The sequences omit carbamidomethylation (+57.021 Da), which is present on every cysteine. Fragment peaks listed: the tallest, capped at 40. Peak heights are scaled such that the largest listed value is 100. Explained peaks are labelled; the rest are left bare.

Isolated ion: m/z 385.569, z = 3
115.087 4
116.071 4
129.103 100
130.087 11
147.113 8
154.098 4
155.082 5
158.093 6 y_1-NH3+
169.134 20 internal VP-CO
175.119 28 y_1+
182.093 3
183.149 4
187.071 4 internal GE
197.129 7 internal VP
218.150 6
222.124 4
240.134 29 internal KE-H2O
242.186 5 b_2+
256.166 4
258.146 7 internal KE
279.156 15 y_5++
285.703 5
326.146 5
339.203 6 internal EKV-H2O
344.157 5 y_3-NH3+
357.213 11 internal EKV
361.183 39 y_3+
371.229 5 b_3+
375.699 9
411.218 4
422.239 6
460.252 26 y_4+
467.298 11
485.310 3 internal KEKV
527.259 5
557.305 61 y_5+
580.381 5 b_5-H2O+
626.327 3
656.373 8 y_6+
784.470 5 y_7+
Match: LKEKVPVGER
Estimated confidence: 0.98
Bonds covered: 7 of 9; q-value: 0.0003; From protein: Haptoglobin (LOC100067869, F6XWM5); Neutral mass: 1153.685 Da; Order not fixed by the main ion series: L1-K2, G8-E9

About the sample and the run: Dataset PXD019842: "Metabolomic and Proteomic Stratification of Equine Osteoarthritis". Derived from Equus caballus. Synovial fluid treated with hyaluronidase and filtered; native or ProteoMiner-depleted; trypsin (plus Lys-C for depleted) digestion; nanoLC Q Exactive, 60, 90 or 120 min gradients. Recorded for this sample: material: synovial fluid; extract: native (no depletion). The digest was prepared with trypsin. Instrument = Q Exactive.